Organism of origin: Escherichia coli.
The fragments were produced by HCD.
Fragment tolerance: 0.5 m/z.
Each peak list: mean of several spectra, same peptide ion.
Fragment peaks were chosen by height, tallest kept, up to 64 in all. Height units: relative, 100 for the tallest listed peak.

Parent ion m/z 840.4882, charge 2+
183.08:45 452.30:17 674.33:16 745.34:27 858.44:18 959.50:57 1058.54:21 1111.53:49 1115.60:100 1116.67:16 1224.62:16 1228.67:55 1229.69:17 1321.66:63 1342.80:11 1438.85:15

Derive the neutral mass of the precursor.
The calculation (m/z − 1.00728) × 2 returns 1678.962 Da.

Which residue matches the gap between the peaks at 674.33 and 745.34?
Observed 71.01, residue mass 71.04, matched to alanine (A).

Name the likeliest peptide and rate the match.
- VAAPILGVTLALEEQR (confidence 99%)

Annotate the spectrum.
452.30,b(5)+
674.33,y(5)+
745.34,y(6)+
858.44,y(7)+
959.50,y(8)+
1058.54,y(9)+
1115.60,y(10)+
1116.67,y(10)+ isotope
1228.67,y(11)+
1229.69,y(11)+ isotope
1438.85,y(13)+

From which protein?
PTS system mannose-specific EIID component (manZ, P69805), residues 78 to 93.

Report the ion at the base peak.
The ion at m/z 1115.60 is y(10)+, corresponding to the last 10 residues (GVTLALEEQR), charge 1+.

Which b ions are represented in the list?
b5.